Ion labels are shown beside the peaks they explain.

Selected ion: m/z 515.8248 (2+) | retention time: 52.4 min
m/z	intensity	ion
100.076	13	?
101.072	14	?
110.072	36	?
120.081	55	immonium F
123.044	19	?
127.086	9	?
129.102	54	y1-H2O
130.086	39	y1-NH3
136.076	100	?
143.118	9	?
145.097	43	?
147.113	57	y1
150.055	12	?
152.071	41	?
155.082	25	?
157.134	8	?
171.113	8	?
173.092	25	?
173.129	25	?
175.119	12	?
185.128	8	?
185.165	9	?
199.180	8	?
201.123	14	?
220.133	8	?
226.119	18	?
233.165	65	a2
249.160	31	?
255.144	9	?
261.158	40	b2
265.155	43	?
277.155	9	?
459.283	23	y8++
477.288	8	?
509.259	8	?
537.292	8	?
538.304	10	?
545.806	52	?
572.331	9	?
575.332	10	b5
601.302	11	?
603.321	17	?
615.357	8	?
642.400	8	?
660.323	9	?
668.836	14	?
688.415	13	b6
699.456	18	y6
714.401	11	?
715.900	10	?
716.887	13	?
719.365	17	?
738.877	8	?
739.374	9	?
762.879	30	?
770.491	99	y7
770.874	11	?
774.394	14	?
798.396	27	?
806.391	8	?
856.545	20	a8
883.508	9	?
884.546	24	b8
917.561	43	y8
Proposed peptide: LFASRLPVK
P(correct): 99%
Other possibilities: none
Error: +1.5 ppm | Intensity explained: 39% | Neutral mass: 1029.635 Da

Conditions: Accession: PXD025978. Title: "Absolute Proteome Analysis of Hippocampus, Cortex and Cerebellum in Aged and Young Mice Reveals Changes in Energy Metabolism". Species: Mus musculus. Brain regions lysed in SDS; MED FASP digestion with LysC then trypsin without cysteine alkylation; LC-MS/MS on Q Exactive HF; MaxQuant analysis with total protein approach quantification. Experimental condition: strain: C57BL/10J; extract: SDS lysate, MED FASP LysC and trypsin digest. Digestion protease: trypsin. Fragmentation: HCD; instrument: Q Exactive HF.